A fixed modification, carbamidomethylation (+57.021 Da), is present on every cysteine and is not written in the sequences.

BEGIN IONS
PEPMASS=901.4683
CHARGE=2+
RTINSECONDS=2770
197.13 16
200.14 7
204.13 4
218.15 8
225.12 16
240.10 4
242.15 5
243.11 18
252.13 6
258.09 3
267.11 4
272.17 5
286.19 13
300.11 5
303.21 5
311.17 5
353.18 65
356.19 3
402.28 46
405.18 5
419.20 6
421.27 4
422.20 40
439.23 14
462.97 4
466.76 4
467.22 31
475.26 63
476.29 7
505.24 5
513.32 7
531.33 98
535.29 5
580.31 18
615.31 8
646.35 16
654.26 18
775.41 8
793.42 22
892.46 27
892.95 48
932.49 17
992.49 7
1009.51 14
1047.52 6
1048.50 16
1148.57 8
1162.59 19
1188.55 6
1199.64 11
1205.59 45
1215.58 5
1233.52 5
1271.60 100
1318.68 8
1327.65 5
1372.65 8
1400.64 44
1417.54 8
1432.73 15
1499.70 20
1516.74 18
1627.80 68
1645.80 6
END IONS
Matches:
1. [Gln->pyro-Glu]-QLQNLGTDRFDEVKR (0.99)
Modified residues: cyclisation to pyroglutamate on the N-terminus; Formula: C77H124N24O26; Calculated mass: 1800.9119 Da; Share of listed intensity explained: 78%; Backbone bonds with an ion: 11 of 14; Observed mass: 1800.922 Da; Stretches of unproven order: Q1-L2, G6-D8
Annotation:
303.21  y2
402.28  y3
531.33  y4
646.35  y5
793.42  y6
475.26  y7(2+)
225.12  b2
353.18  b3
467.22  b4
580.31  b5
1009.51  b9
1271.60  b11
1400.64  b12
1499.70  b13
1627.80  b14
286.19  y2-NH3
513.32  y4-H2O
775.41  y6-H2O
932.49  y7-NH3
466.76  y7-NH3(2+)
1047.52  y8-NH3
1148.57  y9-NH3
1205.59  y10-NH3
1318.68  y11-NH3
1432.73  y12-NH3
992.49  b9-NH3
197.13  a2
439.23  a4
1372.65  a12
892.46  parent-H2O(2+)
892.95  parent-NH3(2+)
242.15  int LQ
243.11  int QN
419.20  int DRF

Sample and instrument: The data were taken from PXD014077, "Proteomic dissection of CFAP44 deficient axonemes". Biological source: Leishmania mexicana MHOM/GT/2001/U1103. Sample conditions: strain: MHOM/GT/2001/U1103 Cas9 T7; material: flagellar skeletons (axonemes) of promastigotes; genotype: parental (Cas9 T7); extract: detergent- and salt-insoluble flagellar skeleton fraction. Digested with trypsin. Fragment spectra were generated by HCD and measured on Q Exactive.